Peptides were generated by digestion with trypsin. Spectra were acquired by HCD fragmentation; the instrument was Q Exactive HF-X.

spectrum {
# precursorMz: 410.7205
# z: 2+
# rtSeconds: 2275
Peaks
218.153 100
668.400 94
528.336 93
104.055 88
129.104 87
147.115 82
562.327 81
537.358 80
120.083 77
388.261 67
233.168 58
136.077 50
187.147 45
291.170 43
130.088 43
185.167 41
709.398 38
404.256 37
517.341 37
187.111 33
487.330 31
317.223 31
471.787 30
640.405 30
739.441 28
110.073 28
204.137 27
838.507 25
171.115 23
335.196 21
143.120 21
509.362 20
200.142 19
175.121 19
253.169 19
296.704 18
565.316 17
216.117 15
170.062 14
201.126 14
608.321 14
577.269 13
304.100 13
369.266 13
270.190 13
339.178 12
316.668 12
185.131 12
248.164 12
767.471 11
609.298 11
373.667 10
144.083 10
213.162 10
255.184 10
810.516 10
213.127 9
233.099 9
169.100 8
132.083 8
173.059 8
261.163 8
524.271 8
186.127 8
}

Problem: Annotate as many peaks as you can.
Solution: imm M = 104.06; y1-H2O = 129.10; y1-NH3 = 130.09; y1 = 147.12; b2 = 173.06; y2-H2O = 186.13; y2-NH3 = 187.11; y2 = 204.14; y3 = 291.17; b3 = 304.10; y4 = 404.26; y5 = 517.34

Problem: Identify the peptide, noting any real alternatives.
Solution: DGMILSGK - 0.99

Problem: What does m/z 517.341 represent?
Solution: What appears at m/z 517.341 is y5, namely the last 5 residues (ILSGK), charge 1+.

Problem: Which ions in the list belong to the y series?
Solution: y1, y2, y3, y4 and y5.

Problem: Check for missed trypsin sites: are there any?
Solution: There are none.

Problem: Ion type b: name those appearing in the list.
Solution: b2 and b3.